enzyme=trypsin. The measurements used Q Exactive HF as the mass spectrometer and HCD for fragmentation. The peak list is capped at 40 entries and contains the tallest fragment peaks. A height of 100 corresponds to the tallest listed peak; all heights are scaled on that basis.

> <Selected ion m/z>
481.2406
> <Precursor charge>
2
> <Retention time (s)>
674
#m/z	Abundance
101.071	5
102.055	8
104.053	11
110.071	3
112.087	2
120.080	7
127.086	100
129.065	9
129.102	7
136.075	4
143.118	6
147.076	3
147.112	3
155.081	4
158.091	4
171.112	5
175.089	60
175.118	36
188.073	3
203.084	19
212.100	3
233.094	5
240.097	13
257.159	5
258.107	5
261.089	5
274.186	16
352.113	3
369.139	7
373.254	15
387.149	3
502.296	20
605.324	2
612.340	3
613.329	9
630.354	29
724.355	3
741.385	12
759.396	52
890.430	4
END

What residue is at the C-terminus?
The residue is arginine (R).

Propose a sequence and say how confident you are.
#1 AMEQEVVR (0.99)

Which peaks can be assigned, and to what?
y1: 175.118
y2: 274.186
y3: 373.254
y4: 502.296
y5: 630.354
y6: 759.396
y7: 890.430
b2: 203.084
y1-NH3: 158.091
y2-NH3: 257.159
y5-H2O: 612.340
y5-NH3: 613.329
y6-H2O: 741.385
a2: 175.089
internal ME-CO: 233.094
internal EQ-H2O: 240.097
internal EQ: 258.107
internal ME: 261.089
internal EQE-H2O: 369.139
internal EQE: 387.149
immonium Q: 101.071
immonium E: 102.055
immonium M: 104.053
immonium R-NH3: 112.087

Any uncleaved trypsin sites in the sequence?
It has none.

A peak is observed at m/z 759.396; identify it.
Ion: y6. m/z: 759.396. Corresponds to the last 6 residues (EQEVVR), charge 1+.

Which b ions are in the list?
b2.